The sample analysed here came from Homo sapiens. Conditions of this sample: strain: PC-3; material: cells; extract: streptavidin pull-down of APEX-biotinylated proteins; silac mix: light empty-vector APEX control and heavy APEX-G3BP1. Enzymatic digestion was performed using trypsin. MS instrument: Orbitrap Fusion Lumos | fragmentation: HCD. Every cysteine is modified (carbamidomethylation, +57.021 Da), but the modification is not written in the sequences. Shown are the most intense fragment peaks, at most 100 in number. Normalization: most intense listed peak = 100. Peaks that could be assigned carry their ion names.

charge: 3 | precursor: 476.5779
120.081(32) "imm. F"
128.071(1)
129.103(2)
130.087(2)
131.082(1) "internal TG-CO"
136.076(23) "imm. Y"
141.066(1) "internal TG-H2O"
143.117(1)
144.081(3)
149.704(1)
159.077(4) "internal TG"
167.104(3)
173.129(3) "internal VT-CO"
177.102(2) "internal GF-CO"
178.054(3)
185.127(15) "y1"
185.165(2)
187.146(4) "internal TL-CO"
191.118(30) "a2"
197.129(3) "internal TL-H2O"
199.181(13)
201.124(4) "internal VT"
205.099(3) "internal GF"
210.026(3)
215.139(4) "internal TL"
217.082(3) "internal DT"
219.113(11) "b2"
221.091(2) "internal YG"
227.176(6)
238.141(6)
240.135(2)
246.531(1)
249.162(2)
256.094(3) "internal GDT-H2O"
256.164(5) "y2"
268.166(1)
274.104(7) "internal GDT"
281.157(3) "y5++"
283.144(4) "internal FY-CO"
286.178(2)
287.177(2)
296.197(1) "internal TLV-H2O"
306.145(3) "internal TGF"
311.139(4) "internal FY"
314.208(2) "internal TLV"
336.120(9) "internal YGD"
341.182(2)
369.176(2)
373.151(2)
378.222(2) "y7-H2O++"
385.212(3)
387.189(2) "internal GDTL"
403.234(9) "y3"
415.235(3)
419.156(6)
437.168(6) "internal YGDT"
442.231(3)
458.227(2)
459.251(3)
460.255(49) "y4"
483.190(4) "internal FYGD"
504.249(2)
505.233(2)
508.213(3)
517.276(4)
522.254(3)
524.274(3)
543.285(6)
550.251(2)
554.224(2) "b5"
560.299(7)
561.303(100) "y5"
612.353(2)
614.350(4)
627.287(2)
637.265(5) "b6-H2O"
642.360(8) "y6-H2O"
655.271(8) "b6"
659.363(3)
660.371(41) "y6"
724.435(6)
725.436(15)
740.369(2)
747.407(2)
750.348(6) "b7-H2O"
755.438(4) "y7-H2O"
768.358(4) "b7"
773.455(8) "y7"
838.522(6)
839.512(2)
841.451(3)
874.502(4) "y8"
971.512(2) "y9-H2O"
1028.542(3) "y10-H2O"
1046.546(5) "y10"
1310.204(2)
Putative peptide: AFYGDTLVTGFAR[+10.0083]
Match probability: 99%
PTMs: a heavy SILAC label on R13
Calculated mass: 1426.7120 Da
Bond coverage: 10 of 12
Source protein: Methylcrotonoyl-CoA carboxylase beta chain, mitochondrial (MCCC2, Q9HCC0)
Location: 349-361
Organism: Homo sapiens
Order not shown by the fragments: A1-F2, G4-D5